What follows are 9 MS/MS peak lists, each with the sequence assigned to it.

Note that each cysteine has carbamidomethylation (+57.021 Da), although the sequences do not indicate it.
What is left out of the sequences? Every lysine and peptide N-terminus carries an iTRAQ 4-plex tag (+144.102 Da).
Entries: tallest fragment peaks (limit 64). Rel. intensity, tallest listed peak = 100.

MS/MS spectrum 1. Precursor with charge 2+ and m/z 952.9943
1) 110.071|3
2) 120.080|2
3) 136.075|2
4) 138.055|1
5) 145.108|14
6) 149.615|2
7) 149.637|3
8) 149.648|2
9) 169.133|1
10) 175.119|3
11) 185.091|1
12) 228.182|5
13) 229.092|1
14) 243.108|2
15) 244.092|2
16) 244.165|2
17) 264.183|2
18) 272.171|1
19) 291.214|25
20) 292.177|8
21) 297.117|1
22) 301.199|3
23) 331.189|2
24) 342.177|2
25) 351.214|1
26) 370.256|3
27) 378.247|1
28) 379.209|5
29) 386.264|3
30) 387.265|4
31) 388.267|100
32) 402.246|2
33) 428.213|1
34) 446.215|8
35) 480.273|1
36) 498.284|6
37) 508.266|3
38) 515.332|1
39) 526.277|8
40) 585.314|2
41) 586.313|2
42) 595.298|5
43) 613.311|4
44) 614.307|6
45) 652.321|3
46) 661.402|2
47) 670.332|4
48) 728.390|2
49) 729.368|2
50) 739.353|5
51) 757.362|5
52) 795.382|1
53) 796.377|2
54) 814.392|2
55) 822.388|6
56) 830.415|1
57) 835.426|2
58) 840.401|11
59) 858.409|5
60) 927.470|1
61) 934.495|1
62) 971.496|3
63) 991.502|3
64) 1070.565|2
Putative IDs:
1. FSFSGSTLVSSSADPK (very high)
Explained peaks: immonium F 120.080, whole tag 145.108, a1 264.183, y1 291.214, b1 292.177, a2 351.214, y2-H2O 370.256, b2 379.209, y2 388.267, a3 498.284, b3-H2O 508.266, b3 526.277, a4 585.314, b4-H2O 595.298, b4 613.311, b5-H2O 652.321, b5 670.332, a6 729.368, b6-H2O 739.353, b6 757.362, a7 830.415, y7 835.426, b7-H2O 840.401, b7 858.409, y8 934.495, b8 971.496, b9 1070.565

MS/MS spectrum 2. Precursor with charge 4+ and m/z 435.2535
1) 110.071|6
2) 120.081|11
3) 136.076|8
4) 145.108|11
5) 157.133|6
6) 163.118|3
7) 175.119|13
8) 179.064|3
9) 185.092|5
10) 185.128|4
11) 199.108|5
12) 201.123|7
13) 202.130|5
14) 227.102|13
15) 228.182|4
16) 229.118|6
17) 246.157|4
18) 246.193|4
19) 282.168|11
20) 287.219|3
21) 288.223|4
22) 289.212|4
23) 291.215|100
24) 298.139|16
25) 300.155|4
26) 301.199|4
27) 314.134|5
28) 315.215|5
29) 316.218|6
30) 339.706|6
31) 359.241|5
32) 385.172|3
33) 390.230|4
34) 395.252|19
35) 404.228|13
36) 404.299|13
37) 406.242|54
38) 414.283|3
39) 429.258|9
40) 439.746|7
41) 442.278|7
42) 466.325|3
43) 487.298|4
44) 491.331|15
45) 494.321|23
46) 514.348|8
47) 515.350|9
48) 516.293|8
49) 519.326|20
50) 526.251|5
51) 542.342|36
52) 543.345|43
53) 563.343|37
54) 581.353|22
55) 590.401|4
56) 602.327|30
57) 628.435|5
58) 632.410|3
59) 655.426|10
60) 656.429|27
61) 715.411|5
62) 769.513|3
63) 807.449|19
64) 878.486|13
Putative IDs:
1. HLVSPEALDLLDK (very high)
Explained peaks: immonium H 110.071, whole tag 145.108, internal AL-CO 157.133, internal SP 185.092, internal AL 185.128, internal PE-CO 199.108, internal LD-CO 201.123, internal PE 227.102, internal LD 229.118, b1 282.168, y1 291.215, internal PEA 298.139, internal ALD 300.155, internal SPE 314.134, b5++ 339.706, internal SPEA 385.172, b2 395.252, b6++ 404.228, y2 406.242, b7++ 439.746, a3 466.325, b3 494.321, y3 519.326, internal PEALD 526.251, b4-H2O 563.343, b4 581.353, y4 632.410, b6 807.449, b7 878.486

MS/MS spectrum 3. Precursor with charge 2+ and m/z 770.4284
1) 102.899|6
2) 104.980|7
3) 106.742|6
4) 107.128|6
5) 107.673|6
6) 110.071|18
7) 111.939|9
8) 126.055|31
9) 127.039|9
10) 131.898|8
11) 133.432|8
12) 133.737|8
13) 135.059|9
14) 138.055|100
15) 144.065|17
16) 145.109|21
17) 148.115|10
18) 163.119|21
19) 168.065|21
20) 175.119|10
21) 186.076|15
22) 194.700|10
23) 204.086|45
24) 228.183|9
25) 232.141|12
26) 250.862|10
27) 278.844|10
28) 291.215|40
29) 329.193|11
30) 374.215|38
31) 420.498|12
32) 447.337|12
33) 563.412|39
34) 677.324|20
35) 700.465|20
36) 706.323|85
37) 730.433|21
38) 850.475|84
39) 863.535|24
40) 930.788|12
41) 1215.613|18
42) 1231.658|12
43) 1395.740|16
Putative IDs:
1. SAASTDYHKK (very high)
Explained peaks: immonium H 110.071, whole tag 145.109, b1 232.141, y1 291.215, b3 374.215, y2 563.412, b6 677.324, y3 700.465, y4 863.535

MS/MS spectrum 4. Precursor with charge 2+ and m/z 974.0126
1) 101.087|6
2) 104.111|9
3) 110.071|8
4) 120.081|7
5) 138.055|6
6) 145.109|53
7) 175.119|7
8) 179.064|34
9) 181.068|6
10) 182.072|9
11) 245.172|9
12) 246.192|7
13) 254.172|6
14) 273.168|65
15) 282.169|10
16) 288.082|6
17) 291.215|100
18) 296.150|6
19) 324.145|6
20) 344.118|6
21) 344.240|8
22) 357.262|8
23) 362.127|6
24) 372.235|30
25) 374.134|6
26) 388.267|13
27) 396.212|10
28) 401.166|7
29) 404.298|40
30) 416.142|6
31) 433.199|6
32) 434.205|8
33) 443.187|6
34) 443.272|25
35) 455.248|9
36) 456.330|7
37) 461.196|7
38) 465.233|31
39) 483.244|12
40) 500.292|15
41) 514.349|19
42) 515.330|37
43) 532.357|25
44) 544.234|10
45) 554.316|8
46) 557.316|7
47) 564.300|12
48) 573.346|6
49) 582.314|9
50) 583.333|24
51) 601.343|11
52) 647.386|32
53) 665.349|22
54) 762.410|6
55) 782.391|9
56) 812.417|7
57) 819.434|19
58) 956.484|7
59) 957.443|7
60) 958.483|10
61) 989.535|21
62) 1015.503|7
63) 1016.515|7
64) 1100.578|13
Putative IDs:
1. HGGSVTFQGIGDDQIK (very high)
Explained peaks: immonium H 110.071, immonium F 120.081, whole tag 145.109, a1 254.172, b1 282.169, internal GDD 288.082, y1 291.215, b3 396.212, internal IGDD 401.166, y2 404.298, internal GDDQ 416.142, internal TFQG 434.205, a4 455.248, b4-H2O 465.233, b4 483.244, y3-H2O 514.349, y3-NH3 515.330, y3 532.357, a5 554.316, b5-H2O 564.300, b5 582.314, y4 647.386, b6-H2O 665.349, y5 762.410, b7-H2O 812.417, y6 819.434, b8 958.483, y8 989.535, b9 1015.503, b9 M+1 1016.515, y9-NH3 1100.578

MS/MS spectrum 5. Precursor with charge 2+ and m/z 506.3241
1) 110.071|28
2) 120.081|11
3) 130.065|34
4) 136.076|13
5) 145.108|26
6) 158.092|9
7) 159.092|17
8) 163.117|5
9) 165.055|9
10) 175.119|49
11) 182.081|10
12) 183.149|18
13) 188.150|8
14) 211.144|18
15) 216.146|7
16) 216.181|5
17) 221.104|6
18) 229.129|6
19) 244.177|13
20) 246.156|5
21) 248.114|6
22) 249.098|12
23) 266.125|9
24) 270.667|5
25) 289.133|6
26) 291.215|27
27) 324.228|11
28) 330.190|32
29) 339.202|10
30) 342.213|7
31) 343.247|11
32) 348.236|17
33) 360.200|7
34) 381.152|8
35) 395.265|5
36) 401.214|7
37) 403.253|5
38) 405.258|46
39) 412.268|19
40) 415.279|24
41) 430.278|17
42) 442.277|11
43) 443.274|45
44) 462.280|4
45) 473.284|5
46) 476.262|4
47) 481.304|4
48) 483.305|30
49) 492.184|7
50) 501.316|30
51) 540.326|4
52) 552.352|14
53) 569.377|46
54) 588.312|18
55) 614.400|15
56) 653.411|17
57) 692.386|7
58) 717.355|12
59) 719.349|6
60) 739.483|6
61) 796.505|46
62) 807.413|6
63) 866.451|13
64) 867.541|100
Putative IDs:
1. AGGIPLLAR (very high)
Explained peaks: whole tag 145.108, y1-NH3 158.092, y1 175.119, a1 188.150, b1 216.146, y2-NH3 229.129, y2 246.156, internal IPL 324.228, b3 330.190, y3-NH3 342.213, internal PLLA 395.265, a4 415.279, b4 443.274, b5 540.326, y5-NH3 552.352, y5 569.377, b6 653.411, y7 739.483, y8 796.505

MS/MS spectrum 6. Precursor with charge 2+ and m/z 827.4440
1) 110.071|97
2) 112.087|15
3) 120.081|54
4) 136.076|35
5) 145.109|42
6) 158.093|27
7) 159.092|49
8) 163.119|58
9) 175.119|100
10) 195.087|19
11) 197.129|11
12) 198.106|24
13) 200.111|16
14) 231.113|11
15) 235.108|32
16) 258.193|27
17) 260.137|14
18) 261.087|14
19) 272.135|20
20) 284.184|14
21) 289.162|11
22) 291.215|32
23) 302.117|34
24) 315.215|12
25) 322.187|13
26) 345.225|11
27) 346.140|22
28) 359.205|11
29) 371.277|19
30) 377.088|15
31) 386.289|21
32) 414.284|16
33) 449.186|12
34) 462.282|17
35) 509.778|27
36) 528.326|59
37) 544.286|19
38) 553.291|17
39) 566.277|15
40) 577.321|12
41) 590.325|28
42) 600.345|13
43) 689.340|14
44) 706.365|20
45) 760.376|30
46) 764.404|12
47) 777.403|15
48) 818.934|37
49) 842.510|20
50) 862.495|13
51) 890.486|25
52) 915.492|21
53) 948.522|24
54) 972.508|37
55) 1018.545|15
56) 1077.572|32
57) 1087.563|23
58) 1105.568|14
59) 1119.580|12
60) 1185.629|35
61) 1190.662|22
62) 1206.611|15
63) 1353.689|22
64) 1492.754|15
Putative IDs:
1. RFEEALQSIFNR (very high)
Explained peaks: immonium R-NH3 112.087, immonium F 120.081, whole tag 145.109, y1-NH3 158.093, y1 175.119, y2-NH3 272.135, y2 289.162, b7++ 509.778, b8-H2O++ 544.286, b8++ 553.291, b3 577.321, b4-NH3 689.340, b4 706.365, b5-NH3 760.376, y6 764.404, b5 777.403, prec-NH3++ 818.934, a6 862.495, b6 890.486, y8 948.522, b7 1018.545, y9 1077.572, b8-H2O 1087.563, b8 1105.568, y10 1206.611, y11 1353.689

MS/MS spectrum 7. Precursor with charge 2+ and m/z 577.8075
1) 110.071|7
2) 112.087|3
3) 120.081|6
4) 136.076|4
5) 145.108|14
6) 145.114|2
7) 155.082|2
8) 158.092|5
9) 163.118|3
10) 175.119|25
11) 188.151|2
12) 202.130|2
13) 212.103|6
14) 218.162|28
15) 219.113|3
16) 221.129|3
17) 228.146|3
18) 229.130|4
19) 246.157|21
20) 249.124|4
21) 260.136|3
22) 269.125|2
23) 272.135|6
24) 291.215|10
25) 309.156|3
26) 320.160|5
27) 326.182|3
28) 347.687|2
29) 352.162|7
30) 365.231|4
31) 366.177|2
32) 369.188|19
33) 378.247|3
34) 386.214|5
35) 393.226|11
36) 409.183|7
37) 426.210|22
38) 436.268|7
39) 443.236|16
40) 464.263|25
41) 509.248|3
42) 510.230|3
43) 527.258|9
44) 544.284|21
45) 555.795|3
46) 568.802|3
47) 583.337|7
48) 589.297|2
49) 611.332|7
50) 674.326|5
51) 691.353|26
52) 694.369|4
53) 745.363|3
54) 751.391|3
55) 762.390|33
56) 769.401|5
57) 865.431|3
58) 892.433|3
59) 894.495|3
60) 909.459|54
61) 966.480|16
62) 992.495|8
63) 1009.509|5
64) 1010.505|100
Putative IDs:
1. TFAFTGPNR (very high)
Explained peaks: immonium R-NH3 112.087, immonium F 120.081, whole tag 145.108, internal GP 155.082, y1-NH3 158.092, y1 175.119, internal PN 212.103, a1 218.162, internal FA 219.113, internal FT-CO 221.129, b1 246.157, internal FT 249.124, internal GPN 269.125, y2-NH3 272.135, internal AFT 320.160, a2 365.231, y3-NH3 369.188, y3 386.214, b2 393.226, y4-NH3 426.210, a3 436.268, y4 443.236, b3 464.263, y5-NH3 527.258, y5 544.284, prec-H2O++ 568.802, a4 583.337, b4 611.332, y6-NH3 674.326, y6 691.353, b5-H2O 694.369, y7-NH3 745.363, b6-H2O 751.391, y7 762.390, b6 769.401, y8-NH3 892.433, y8 909.459

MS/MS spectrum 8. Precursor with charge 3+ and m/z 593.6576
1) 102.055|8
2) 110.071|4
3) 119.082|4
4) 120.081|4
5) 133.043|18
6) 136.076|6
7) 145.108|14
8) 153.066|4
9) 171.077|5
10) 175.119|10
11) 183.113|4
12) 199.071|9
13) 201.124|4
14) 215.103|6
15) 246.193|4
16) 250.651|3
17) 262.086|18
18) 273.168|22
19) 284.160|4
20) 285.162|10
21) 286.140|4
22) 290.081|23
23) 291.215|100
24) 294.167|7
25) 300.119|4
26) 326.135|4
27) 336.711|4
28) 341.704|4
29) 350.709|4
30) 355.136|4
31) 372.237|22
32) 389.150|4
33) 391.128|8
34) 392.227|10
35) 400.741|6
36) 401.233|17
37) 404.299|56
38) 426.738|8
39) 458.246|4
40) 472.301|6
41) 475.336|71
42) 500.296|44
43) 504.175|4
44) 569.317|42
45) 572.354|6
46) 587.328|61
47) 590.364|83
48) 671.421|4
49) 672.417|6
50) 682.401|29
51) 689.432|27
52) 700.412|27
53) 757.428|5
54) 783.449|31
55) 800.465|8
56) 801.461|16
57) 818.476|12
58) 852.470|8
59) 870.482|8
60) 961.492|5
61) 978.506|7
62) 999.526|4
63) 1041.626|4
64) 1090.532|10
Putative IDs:
1. QVQSLTCEVDALK (very high)
Explained peaks: immonium E 102.055, immonium C(cam) 133.043, whole tag 145.108, internal SL-H2O 183.113, internal SL 201.124, internal VD 215.103, internal TC 262.086, b1 273.168, internal VDA 286.140, internal CE 290.081, y1 291.215, b2 372.237, internal CEV 389.150, internal TCE 391.128, y2 404.299, a3 472.301, y3 475.336, b3 500.296, internal CEVD 504.175, b4-H2O 569.317, y4-H2O 572.354, b4 587.328, y4 590.364, y5-H2O 671.421, a5 672.417, b5-H2O 682.401, y5 689.432, b5 700.412, b6-H2O 783.449, y6-H2O 800.465, b6 801.461, y6 818.476, b7 961.492, y7 978.506, b8 1090.532

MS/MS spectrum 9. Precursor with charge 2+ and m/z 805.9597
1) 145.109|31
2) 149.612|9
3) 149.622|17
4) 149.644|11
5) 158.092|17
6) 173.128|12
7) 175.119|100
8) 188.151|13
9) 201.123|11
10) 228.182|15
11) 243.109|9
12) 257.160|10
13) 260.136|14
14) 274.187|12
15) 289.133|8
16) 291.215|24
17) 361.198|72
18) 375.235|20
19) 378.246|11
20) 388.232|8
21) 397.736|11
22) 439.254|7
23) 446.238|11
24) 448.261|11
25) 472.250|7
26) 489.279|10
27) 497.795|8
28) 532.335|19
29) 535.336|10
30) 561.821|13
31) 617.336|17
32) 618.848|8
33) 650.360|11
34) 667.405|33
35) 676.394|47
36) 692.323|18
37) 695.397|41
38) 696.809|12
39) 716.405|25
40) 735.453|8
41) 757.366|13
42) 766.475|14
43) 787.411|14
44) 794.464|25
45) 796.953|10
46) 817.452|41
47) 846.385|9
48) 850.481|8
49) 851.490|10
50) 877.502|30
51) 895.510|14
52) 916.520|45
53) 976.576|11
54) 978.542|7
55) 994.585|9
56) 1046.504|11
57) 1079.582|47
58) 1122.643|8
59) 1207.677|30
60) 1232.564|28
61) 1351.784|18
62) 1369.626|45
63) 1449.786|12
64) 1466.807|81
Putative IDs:
1. DKYVTVQNTVR (very high)
Explained peaks: whole tag 145.109, y1-NH3 158.092, internal VT-CO 173.128, y1 175.119, internal VT 201.123, internal QN 243.109, y2-NH3 257.160, b1 260.136, y2 274.187, y3 375.235, b5-H2O++ 439.254, b5++ 448.261, y4-NH3 472.250, y4 489.279, b6++ 497.795, b2 532.335, internal KYV 535.336, b7++ 561.821, y5 617.336, b8++ 618.848, a3 667.405, y10++ 676.394, b3 695.397, y6 716.405, a4 766.475, b4 794.464, prec-H2O++ 796.953, y7 817.452, b5-H2O 877.502, b5 895.510, y8 916.520, b6-H2O 976.576, b6 994.585, y9 1079.582, b7 1122.643, y10 1351.784

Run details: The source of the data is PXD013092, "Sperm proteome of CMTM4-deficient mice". In terms of species, the sample is from Mus musculus. Recorded for this sample: material: sperm; itraq mix: Cmtm4 knockout and wild type. The peptides come from proteins digested with trypsin. The peptides were measured on Q Exactive.